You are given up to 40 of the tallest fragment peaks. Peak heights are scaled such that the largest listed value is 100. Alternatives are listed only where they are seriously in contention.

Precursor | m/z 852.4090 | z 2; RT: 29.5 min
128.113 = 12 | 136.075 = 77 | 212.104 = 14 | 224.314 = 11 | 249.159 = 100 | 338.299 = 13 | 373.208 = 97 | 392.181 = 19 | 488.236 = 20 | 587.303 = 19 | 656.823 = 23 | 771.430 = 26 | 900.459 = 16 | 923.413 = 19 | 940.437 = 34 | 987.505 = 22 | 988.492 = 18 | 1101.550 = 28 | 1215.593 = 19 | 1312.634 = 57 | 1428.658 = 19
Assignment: YIDPNNSEALVDPEK 0.99
Modifications: none
Calculated monoisotopic mass: 1702.8050 Da
Error: -0.9 ppm
Bonds covered: 10 of 14
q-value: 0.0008
Fragment ions:
imm(Y): 136.08
internal PN: 212.10
a2: 249.16
y3: 373.21
b3: 392.18
y4: 488.24
y5: 587.30
y12^2+: 656.82
y7: 771.43
y8: 900.46
y9: 987.51
y10: 1101.55
y11: 1215.59
y12: 1312.63
b13: 1428.66

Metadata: Enzyme: trypsin. The measurements used Q Exactive HF as the mass spectrometer and HCD for fragmentation.